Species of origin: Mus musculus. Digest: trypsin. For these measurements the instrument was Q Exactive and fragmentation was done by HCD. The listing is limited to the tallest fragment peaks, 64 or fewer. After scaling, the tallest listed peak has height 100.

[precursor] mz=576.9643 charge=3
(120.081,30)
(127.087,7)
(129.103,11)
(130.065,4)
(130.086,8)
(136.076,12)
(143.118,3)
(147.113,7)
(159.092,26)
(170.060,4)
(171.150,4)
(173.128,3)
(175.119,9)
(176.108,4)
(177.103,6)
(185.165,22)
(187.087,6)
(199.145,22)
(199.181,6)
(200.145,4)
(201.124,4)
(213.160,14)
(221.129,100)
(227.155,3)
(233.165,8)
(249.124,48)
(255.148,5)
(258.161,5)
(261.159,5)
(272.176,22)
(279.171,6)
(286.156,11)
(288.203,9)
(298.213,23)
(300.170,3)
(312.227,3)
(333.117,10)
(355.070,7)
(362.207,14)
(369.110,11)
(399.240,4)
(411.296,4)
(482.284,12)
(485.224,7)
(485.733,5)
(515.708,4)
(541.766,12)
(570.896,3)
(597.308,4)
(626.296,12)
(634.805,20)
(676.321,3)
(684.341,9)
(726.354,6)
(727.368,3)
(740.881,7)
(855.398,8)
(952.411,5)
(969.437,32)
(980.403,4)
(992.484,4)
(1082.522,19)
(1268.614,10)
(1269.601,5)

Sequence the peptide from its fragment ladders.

The precursor, m/z 576.9643 with charge state 3+, has neutral mass 1727.871 Da.

y series, read from the C-terminus, starting from water plus a proton (19.018):
y1 175.119: +156.101 = R
y2 288.203: +113.084 = L/I
y3 482.284: +194.081 = H(+57.02)
y4 597.308: +115.024 = D
y5 726.354: +129.046 = E
y6 855.398: +129.044 = E
y7 969.437: +114.039 = N
y8 1082.522: +113.085 = L/I
y9 1268.614: +186.092 = W
From: last y ion; to: whole peptide (MH+); difference: 460.26 = an unassigned stretch

Start at 1.007 (a proton) and follow the b series from the N-terminus:
b2 249.124: +248.117 = a gap that may be F + T (this step gives no order)
b3 362.207: +113.083 = L/I

From b 362.207, y 1268.614 and the neutral mass: 99.06 = V

Sequence with mass gaps: [248.117]LVWLNEEDH[+57.0215]LR. Any L could be I.

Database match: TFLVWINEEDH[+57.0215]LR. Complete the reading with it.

Gap 248.117 -> TF (248.116)
Total: 1727.863 Da calculated, 1727.871 Da from the precursor.

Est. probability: 90%
Assigned peaks: 175.12 (y1 +R) | 288.20 (y2 +L) | 482.28 (y3 +H[+57.0215]) | 597.31 (y4 +D) | 726.35 (y5 +E) | 855.40 (y6 +E) | 969.44 (y7 +N) | 485.22 (y7(2+)) | 1082.52 (y8 +I) | 541.77 (y8(2+)) | 1268.61 (y9 +W) | 634.81 (y9(2+)) | 684.34 (y10(2+) +V) | 740.88 (y11(2+) +L) | 249.12 (b2 +TF) | 362.21 (b3 +L) | 952.41 (y7-17) | 626.30 (y9-17(2+)) | 221.13 (a2) | 185.17 (int(LV-28)) | 213.16 (int(LV)) | 233.17 (int(FL-28)) | 258.16 (int(VW-28)) | 261.16 (int(FL)) | 272.18 (int(WI-28)) | 286.16 (int(VW)) | 300.17 (int(WI)) | 399.24 (int(LVW)) | 120.08 (imm F) | 159.09 (imm W)